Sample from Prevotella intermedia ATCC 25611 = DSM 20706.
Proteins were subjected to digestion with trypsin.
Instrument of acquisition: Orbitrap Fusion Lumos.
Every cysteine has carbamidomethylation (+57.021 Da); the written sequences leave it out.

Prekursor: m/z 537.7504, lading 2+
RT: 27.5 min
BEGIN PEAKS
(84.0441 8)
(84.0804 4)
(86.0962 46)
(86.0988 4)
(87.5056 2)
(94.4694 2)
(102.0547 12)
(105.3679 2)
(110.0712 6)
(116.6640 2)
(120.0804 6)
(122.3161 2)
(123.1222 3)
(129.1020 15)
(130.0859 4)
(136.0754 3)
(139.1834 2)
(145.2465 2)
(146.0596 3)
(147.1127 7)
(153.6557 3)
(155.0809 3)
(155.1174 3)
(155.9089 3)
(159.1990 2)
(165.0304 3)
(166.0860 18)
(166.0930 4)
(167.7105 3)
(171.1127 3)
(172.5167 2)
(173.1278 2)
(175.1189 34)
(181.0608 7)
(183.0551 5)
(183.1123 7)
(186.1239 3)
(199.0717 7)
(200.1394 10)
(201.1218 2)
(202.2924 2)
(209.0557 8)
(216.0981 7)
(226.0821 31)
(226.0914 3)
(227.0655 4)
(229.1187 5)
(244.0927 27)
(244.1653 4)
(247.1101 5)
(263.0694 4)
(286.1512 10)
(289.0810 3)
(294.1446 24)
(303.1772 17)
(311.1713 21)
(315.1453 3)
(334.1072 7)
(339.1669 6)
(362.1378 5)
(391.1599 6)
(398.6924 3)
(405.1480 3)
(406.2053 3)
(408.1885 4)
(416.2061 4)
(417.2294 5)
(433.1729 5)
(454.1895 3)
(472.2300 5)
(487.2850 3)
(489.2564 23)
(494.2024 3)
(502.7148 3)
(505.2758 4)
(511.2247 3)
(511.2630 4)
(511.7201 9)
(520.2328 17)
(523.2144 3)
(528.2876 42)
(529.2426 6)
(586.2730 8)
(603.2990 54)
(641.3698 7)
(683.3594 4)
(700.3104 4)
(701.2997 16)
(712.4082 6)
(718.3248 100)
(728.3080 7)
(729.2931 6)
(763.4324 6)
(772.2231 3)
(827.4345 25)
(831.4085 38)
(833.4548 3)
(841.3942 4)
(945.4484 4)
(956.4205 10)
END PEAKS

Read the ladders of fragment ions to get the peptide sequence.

A neutral mass of 1073.486 Da follows from the precursor at m/z 537.7504 with charge 2+.

Here is the y series, read from the C-terminus and starting from water plus a proton (19.018):
y1 175.1189: +156.1011 = R
y2 303.1772: +128.0583 = Q
y3 489.2564: +186.0792 = W
y4 603.2990: +114.0426 = N
y5 718.3248: +115.0258 = D
y6 831.4085: +113.0837 = L/I
y7 945.4484: +114.0399 = N
MH+ exceeds the last y ion by 129.05, corresponding to E

The peptide matched here is ENIDNWQR; its mass is calculated as 1073.489 Da. The mass differences alone cannot distinguish L from I.

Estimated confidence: near certain
Assignments: 84.0441 imm E-H2O; 86.0962 imm L/I; 102.0547 a1; 175.1189 y1; 201.1218 ID-CO internal; 216.0981 a2; 226.0821 b2-H2O; 227.0655 b2-NH3; 229.1187 ID internal; 244.0927 b2; 286.1512 y2-NH3; 303.1772 y2; 315.1453 WQ internal; 339.1669 b3-H2O; 416.2061 y6++; 454.1895 b4-H2O; 472.2300 y3-NH3; 489.2564 y3; 529.2426 precursor-NH3++; 586.2730 y4-NH3; 603.2990 y4; 700.3104 y5-H2O; 701.2997 y5-NH3; 718.3248 y5; 831.4085 y6; 945.4484 y7
Likely also present: VM[Oxidation]DAIPQQR [z=2] - 247.1101 b2; 362.1378 b3; 433.1729 b4; 528.2876 y4; 641.3698 y5; 712.4082 y6; 827.4345 y7